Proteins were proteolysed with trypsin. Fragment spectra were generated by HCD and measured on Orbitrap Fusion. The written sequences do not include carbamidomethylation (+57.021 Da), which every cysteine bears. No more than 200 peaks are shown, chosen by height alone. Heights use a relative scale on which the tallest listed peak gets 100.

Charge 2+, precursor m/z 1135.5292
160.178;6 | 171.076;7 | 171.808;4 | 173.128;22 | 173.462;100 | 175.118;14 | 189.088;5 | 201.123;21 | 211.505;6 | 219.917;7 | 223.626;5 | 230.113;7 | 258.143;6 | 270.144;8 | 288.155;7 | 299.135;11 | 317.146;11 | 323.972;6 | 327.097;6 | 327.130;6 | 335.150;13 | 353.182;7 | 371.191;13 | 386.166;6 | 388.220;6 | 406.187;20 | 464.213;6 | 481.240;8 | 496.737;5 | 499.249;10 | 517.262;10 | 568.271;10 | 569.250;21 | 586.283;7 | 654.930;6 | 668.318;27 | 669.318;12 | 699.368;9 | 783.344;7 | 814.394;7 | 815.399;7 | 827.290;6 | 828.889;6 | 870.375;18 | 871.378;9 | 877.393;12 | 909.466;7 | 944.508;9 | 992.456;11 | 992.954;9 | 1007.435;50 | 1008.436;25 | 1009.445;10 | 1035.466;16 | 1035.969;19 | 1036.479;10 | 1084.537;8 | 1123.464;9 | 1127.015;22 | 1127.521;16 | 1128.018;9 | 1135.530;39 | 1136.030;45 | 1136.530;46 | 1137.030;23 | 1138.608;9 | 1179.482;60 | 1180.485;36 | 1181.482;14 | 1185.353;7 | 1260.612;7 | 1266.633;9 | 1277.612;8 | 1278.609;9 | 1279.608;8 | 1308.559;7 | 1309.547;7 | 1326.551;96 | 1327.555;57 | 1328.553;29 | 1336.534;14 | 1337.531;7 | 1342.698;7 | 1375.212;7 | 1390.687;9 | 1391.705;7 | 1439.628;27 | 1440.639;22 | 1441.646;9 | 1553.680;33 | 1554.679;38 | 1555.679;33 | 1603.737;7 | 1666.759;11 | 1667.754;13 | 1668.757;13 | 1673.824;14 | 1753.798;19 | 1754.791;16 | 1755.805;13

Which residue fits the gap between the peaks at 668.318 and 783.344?
Peak-to-peak difference 115.026; matches aspartate (D), residue mass 115.027.

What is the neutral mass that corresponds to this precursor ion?
The expression (m/z − 1.00728) × 2 evaluates to 2269.044 Da.

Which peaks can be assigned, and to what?
y11 = 1326.551; y10 = 1179.482; y11 13C = 1327.555; y8 = 1007.435; precursor++ 13C2 = 1136.530; precursor++ 13C = 1136.030; precursor++ = 1135.530; y13 13C = 1554.679; y10 13C = 1180.485; y13 = 1553.680; y13 13C2 = 1555.679; y11 13C2 = 1328.553; y5 = 668.318; y12 = 1439.628; y8 13C = 1008.436; precursor++ 13C3 = 1137.030; a2 = 173.128; precursor-NH3++ = 1127.015; y12 13C = 1440.639; y4 = 569.250; b2 = 201.123; y3 = 406.187; y18++ 13C = 1035.969; y15 = 1753.798; y7 = 870.375; precursor-NH3++ 13C = 1127.521; y18++ = 1035.466; y15 13C = 1754.791; y1 = 175.118; y10 13C2 = 1181.482; b4-H2O = 371.191; y14 13C2 = 1668.757; y2 = 335.150; y14 13C = 1667.754; y15 13C2 = 1755.805; y5 13C = 669.318; y15++ = 877.393; int. STQ = 317.146; y14 = 1666.759; int. STQ-H2O = 299.135; y8 13C2 = 1009.445; y18++ 13C2 = 1036.479; b5 = 517.262; b5-H2O = 499.249; b9 = 944.508; y7 13C = 871.378; precursor-NH3++ 13C2 = 1128.018; b7-H2O = 699.368; y12 13C2 = 1441.646; b3-H2O = 270.144; int. TQ = 230.113; y6 = 783.344; b6-H2O = 586.283; b3 = 288.155; b8-NH3 = 814.394; b8-NH3 13C = 815.399; int. ST-H2O = 171.076; int. ST = 189.088

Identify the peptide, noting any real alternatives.
1. TVSTQSLNIFGDHSDVYACR 0.99

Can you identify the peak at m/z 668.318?
m/z 668.318 is y5: the last 5 residues (VYACR), charge 1+.